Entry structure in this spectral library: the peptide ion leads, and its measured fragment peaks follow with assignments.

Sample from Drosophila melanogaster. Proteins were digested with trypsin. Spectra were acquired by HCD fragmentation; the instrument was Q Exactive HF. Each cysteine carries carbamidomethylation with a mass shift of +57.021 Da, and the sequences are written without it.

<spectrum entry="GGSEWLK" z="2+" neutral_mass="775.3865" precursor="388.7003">
<mz_values>55.204 55.207 55.242 57.362 60.045 84.081 86.097 87.056 102.055 115.051 117.066 120.081 129.102 130.086 145.060 147.113 159.092 175.119 186.091 189.086 217.081 219.782 219.810 249.123 260.197 272.176 277.117 300.168 313.114 316.130 317.193 331.680 351.184 403.160 430.277 446.276 501.315 557.311 575.320 630.350</mz_values>
<intensity_values>4 4 3 4 16 17 20 44 12 33 4 100 22 31 4 57 24 13 7 4 6 15 19 42 21 8 17 9 3 3 11 4 29 9 14 21 40 4 7 3</intensity_values>
<ion>"" "" "" "" "imm. S" "imm. K-NH3" "imm. L/I" "a2" "imm. E" "b2" "internal GS-CO" "" "y1-H2O" "y1-NH3" "internal GS" "y1" "imm. W" "" "" "internal SE-CO" "internal SE" "" "" "" "y2" "" "" "" "b4-H2O" "internal EW" "" "y5++" "y6-H2O++" "internal SEW" "" "y3" "" "y4-H2O" "y4" ""</ion>
</spectrum>
P(correct): 99%

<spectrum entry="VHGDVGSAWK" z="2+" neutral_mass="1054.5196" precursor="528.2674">
<mz_values>84.081 86.097 100.076 102.056 110.072 129.102 130.086 136.076 147.113 159.092 164.119 166.061 171.113 186.123 197.129 199.108 209.139 215.139 220.108 237.134 243.134 288.203 302.768 313.152 319.197 330.176 333.194 478.732 487.213 493.243 510.750 519.316 548.286 606.350 624.277 647.356 705.333 706.353 723.344 819.399</mz_values>
<intensity_values>25 72 5 11 83 36 30 5 54 45 5 54 18 9 18 5 28 47 37 84 20 19 10 13 18 22 28 100 8 19 15 8 10 21 14 18 5 26 12 58</intensity_values>
<ion>"imm. K-NH3" "" "" "" "imm. H" "y1-H2O" "y1-NH3" "" "y1" "imm. W" "" "" "" "" "" "" "a2" "" "" "b2" "" "" "" "" "" "" "y2" "y9++" "" "" "" "" "y5" "" "" "y6" "b8-H2O" "" "b8" "y8"</ion>
</spectrum>
P(correct): 99%

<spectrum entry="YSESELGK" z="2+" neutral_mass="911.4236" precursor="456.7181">
<mz_values>70.066 72.081 84.045 84.081 86.097 87.056 101.071 102.055 110.072 119.049 129.102 130.086 136.076 136.086 147.113 166.061 178.086 181.108 185.165 192.077 204.134 209.103 213.160 217.082 223.108 242.150 251.103 302.755 317.219 329.182 415.146 420.261 427.036 433.155 533.293 538.282 644.328 662.336 702.369 749.366</mz_values>
<intensity_values>7 2 5 7 41 2 2 2 9 4 13 9 100 3 16 4 7 5 5 4 15 15 2 5 18 2 5 2 13 5 5 5 2 2 11 4 2 8 2 14</intensity_values>
<ion>"" "" "imm. E-H2O" "imm. K-NH3" "imm. L/I" "" "" "imm. E" "" "" "y1-H2O" "y1-NH3" "imm. Y" "" "y1" "" "" "" "" "" "y2" "" "" "internal SE" "a2" "" "b2" "" "y3" "" "" "" "" "internal SESE" "y5" "" "y6-H2O" "y6" "" "y7"</ion>
</spectrum>
P(correct): 99%

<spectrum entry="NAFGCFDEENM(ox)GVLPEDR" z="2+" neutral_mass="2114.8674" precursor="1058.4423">
<mz_values>154.257 158.092 175.119 186.087 218.564 228.135 261.125 290.146 333.155 365.129 390.179 420.079 516.241 627.223 629.327 728.394 785.421 936.458 945.454 982.492 1046.481 1175.544 1240.573 1241.540 1258.534 1287.552 1304.595 1324.694 1355.598 1419.596 1420.633 1421.612 1458.721 1498.750 1502.656 1645.843 1680.531 1719.708 1783.729 1784.731</mz_values>
<intensity_values>3 9 21 4 61 4 3 20 14 5 3 8 100 3 46 3 14 3 4 9 3 4 4 3 3 3 3 5 9 9 4 3 5 3 4 3 5 9 3 4</intensity_values>
<ion>"" "a2" "y1" "b2" "" "" "" "y2" "b3" "internal FGC" "b4" "" "y4" "" "y5" "y6" "y7" "" "" "y9-CH4SO" "y9" "y10" "y11-CH4SO" "" "" "y11-NH3" "y11" "" "" "y12" "" "" "" "" "" "" "" "" "y15" "y15 13C"</ion>
</spectrum>
P(correct): 99%